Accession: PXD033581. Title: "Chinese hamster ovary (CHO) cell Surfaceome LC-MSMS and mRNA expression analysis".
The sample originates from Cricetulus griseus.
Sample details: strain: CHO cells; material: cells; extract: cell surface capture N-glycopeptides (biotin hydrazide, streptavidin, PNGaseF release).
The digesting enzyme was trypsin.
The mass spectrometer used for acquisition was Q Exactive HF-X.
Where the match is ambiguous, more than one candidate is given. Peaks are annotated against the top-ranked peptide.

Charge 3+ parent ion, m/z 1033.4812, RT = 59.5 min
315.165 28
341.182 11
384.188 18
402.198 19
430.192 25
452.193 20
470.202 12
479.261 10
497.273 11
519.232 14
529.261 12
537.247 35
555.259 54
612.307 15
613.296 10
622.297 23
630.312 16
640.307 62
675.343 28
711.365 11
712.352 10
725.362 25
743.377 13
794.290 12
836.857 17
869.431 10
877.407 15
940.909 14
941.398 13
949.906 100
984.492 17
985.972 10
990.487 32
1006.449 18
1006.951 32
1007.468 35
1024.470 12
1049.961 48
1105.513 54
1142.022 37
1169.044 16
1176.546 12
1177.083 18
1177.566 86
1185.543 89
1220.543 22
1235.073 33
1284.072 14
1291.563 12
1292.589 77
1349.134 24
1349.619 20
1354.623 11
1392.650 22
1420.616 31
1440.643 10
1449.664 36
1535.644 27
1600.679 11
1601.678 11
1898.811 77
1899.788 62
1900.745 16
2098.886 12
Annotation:
675.343 y5
877.407 y7 +SD
990.487 y8 +I
1105.513 y9 +D
1220.543 y10 +D
1291.563 y11 +A
1420.616 y12 +E
1535.644 y13 +D
836.857 y14²⁺ +H
1898.811 y16 +PE
949.906 y16²⁺
1006.449 y17²⁺ +I
1049.961 y18²⁺ +S
1142.022 y20²⁺ +AI
1185.543 y21²⁺ +S
1235.073 y22²⁺ +V
1292.589 y23²⁺ +N(+0.98)
1349.134 y24²⁺ +L
1392.650 y25²⁺ +S
1449.664 y26²⁺ +N
315.165 b3 +TVN
402.198 b4 +S
630.312 b6 +LN(+0.98)
940.909 y16-H2O²⁺
941.398 y16-NH3²⁺
1176.546 y21-H2O²⁺
1284.072 y23-NH3²⁺
1440.643 y26-H2O²⁺
384.188 b4-H2O
497.273 b5-H2O
612.307 b6-H2O
711.365 b7-H2O
712.352 b7-NH3
869.431 b9-H2O
430.192 int. NSLN(+0.98)
1006.951 y17²⁺ 13C
Candidate peptides: {"TVNSLN(+0.98)VSAISIPEHDEADDISDENREK": "99%"}
Intensity explained: 62%; Bond coverage: 19 of 27; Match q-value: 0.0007; Source protein: CD166 antigen (Alcam, G3HRF8); Location: 494-521; Organism: Cricetulus griseus; Order not fixed by the main ion series: T1-V2, A9-I10, P13-E14, S22-D23, E24-K28